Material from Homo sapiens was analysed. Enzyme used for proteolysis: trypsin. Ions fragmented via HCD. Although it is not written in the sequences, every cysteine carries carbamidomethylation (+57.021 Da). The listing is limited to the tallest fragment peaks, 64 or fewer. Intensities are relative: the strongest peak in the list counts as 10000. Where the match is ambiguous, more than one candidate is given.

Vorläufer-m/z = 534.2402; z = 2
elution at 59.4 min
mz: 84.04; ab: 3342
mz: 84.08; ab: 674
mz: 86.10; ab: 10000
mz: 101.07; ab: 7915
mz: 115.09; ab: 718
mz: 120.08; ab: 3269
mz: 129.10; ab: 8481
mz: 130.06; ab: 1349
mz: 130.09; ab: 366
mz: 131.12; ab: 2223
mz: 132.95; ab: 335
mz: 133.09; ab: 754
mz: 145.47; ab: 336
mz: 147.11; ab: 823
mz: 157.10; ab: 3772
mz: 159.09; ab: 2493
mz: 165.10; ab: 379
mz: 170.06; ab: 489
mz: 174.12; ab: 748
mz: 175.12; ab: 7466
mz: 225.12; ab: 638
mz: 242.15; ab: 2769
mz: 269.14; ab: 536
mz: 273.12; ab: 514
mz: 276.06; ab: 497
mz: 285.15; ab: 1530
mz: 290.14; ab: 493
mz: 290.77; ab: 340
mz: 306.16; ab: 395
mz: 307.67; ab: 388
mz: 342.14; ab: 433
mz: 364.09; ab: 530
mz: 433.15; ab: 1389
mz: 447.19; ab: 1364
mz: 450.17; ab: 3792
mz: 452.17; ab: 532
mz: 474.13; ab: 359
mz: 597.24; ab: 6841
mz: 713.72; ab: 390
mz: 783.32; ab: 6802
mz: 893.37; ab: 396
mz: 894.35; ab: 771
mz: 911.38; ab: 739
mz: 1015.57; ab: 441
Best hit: (+43.01)-LQWFCDR
Assignment confidence: near certain
Lower-ranked matches: none found
Mods: carbamylation on the N-terminus
Molecular formula: C47H66N14O13S
Calculated mass: 1066.4654 Da
Error: +0.4 ppm
Explained intensity: 80%
Protein: Leucine-rich PPR motif-containing protein, mitochondrial (LRPPRC, P42704)
Organism: Homo sapiens
Order taken from the database: none
Fragment assignments: 175.12: y1+ | 290.14: y2+ | 450.17: y3+ | 597.24: y4+ | 783.32: y5+ | 911.38: y6+ | 157.10: b1+ | 285.15: b2+ | 273.12: y2-NH3+ | 433.15: y3-NH3+ | 894.35: y6-NH3+ | 447.19: y6-H2O++ | 129.10: a1+ | 276.06: int(CD) | 84.04: immonium Q-NH3 | 86.10: immonium L/I | 101.07: immonium Q | 120.08: immonium F | 159.09: immonium W